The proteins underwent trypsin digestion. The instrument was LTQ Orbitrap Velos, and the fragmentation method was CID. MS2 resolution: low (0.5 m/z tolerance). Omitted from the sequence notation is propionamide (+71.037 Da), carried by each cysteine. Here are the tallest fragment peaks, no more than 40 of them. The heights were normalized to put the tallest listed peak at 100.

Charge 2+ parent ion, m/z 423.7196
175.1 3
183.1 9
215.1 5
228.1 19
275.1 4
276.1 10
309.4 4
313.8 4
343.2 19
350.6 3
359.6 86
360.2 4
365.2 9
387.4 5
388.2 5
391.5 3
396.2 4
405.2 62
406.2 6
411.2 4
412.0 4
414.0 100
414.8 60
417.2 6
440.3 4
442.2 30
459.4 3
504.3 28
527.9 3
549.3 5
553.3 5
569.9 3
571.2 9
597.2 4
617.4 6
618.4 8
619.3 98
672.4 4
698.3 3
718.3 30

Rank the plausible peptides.
1. GAVDVETR (prob. 0.99)

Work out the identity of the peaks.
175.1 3 y1
183.1 9 ?
215.1 5 ?
228.1 19 b3
275.1 4 ?
276.1 10 y2
309.4 4 ?
313.8 4 ?
343.2 19 b4
350.6 3 ?
359.6 86 y6^2+
360.2 4 ?
365.2 9 ?
387.4 5 ?
388.2 5 y3-NH3
391.5 3 ?
396.2 4 ?
405.2 62 y3
406.2 6 y3 isotope
411.2 4 ?
412.0 4 ?
414.0 100 ?
414.8 60 prec-H2O^2+
417.2 6 ?
440.3 4 ?
442.2 30 b5
459.4 3 ?
504.3 28 y4
527.9 3 ?
549.3 5 ?
553.3 5 b6-H2O
569.9 3 ?
571.2 9 b6
597.2 4 ?
617.4 6 ?
618.4 8 ?
619.3 98 y5
672.4 4 b7
698.3 3 ?
718.3 30 y6

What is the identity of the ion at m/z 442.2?
That peak, m/z 442.2, is b5: the first 5 residues (GAVDV), charge 1+.

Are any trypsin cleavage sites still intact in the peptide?
None.

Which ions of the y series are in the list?
y1, y2, y3, y4, y5 and y6.